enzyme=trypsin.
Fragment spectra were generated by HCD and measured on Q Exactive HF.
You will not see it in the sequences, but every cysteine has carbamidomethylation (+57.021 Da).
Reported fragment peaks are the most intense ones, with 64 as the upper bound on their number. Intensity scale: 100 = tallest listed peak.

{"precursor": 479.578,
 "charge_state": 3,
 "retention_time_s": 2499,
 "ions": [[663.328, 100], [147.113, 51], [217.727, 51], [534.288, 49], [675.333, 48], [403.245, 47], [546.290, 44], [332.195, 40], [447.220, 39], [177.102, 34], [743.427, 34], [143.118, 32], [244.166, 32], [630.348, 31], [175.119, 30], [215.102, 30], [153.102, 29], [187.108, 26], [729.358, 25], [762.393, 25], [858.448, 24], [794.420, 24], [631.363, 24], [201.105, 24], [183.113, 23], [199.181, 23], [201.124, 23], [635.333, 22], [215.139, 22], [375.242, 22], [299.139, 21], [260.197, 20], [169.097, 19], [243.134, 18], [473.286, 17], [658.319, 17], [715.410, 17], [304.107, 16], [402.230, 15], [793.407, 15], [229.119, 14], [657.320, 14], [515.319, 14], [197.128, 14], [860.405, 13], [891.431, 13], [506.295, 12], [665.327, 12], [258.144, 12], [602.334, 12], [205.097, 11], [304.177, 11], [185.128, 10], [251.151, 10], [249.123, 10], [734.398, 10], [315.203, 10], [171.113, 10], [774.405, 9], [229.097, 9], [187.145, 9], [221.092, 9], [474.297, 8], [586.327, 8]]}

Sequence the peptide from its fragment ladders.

The precursor sits at m/z 479.578 with charge 3+, so the neutral mass is 1435.712 Da.

y series, C-terminal residue first, counted from water plus a proton (19.018):
y1 147.113: +128.095 = K
y3 332.195: +185.082 = a gap that may be A + N, or G + Q (this step gives no order)
y4 447.220: +115.025 = D
y5 546.290: +99.070 = V
y6 675.333: +129.043 = E
y7 774.405: +99.072 = V
Step from the last y ion to MH+: 662.31 = unidentified residues

b series | from N-terminus | start H+ (1.007):
b2 304.177: +303.170 = a gap that may be F + R (this step gives no order)
b3 403.245: +99.068 = V
b4 534.288: +131.043 = M
b5 663.328: +129.040 = E
b6 762.393: +99.065 = V
b7 891.431: +129.038 = E

What the steps support is [303.170]VMEVEVD[185.082]K; they leave the rest open.

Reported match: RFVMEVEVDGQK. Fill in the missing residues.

The gap of 303.170 is RF, calculated 303.170.
The gap of 185.082 is GQ, calculated 185.080.
Its calculated mass is 1435.713 Da, and the precursor gives 1435.712.

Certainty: 99%
Ions assigned: 147.113 is y1, 258.144 is y2-NH3, 304.177 is b2, 332.195 is y3, 403.245 is b3, 447.220 is y4, 534.288 is b4, 546.290 is y5, 635.333 is a5, 657.320 is y6-H2O, 663.328 is b5, 675.333 is y6, 734.398 is a6, 762.393 is b6, 774.405 is y7, 891.431 is b7